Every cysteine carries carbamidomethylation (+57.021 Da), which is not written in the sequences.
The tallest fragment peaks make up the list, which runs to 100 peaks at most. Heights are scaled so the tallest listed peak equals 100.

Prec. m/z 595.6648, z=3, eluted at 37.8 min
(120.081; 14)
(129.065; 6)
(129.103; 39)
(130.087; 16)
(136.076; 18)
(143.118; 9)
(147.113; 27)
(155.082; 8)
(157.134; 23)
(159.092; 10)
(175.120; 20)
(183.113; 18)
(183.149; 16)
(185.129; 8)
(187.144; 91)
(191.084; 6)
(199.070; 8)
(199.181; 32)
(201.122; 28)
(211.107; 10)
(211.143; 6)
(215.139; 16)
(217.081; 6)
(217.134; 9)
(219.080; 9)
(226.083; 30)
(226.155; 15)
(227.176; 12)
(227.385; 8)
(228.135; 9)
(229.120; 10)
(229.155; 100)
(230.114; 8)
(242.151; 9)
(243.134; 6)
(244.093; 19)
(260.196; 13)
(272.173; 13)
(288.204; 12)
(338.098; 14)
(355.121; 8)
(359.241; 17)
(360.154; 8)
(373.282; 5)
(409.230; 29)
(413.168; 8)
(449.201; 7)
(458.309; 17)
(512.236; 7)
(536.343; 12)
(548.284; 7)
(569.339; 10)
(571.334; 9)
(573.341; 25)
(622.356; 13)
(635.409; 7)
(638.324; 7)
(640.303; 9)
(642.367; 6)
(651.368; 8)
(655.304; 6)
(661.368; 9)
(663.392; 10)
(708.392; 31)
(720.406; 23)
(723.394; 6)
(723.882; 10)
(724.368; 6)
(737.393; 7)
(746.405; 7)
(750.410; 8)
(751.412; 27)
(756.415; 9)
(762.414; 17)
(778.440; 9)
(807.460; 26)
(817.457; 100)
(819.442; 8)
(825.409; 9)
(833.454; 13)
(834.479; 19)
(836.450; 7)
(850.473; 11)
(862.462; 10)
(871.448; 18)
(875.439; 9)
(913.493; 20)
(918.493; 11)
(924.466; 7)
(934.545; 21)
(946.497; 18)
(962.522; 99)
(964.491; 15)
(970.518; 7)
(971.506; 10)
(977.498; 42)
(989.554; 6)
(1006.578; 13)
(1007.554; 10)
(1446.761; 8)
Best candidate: IPKPGEEVQVGDYLLK [99%]
Chemical formula: C82H133N19O25 | Calculated mass: 1783.9720 Da | Cleavages seen: 12 of 15 | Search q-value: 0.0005 | Organism: Escherichia coli | Measured neutral mass: 1783.973 Da
Fragment assignments: y1-H2O 129.103, y1-NH3 130.087, immonium Y 136.076, y1 147.113, a2 183.149, y3^2 187.144, b2 211.143, y2 260.196, y3 373.282, internal PGEE 413.168, internal GDYL 449.201, internal PGEEV 512.236, y4 536.343, b6 622.356, y11-NH3^2 638.324, y5 651.368, y6 708.392, y13^2 723.882, y7 807.460, y15^2 836.450, b8 850.473, y8-NH3 918.493, y13 1446.761
Apparently also in the isolation window: ENEPFDVALR, charge 2, m/z 595.30; its peaks: y1 175.120, b2 244.093, y2 288.204, y3 359.241, y4 458.309, y6 720.406, y7 817.457, y8 946.497

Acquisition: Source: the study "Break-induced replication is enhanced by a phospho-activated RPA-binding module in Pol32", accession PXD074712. Organisms in this study: Escherichia coli and Saccharomyces cerevisiae. Conditions of this sample: material: recombinant Trx-Pol32 RBM (aa 248-264) fusion protein expressed in E. coli; treatment: in vitro kinase reaction with TAP-tagged Cka2. Protease for the digest: trypsin. Peptides were fragmented with HCD and the spectra were recorded on Orbitrap Exploris 480.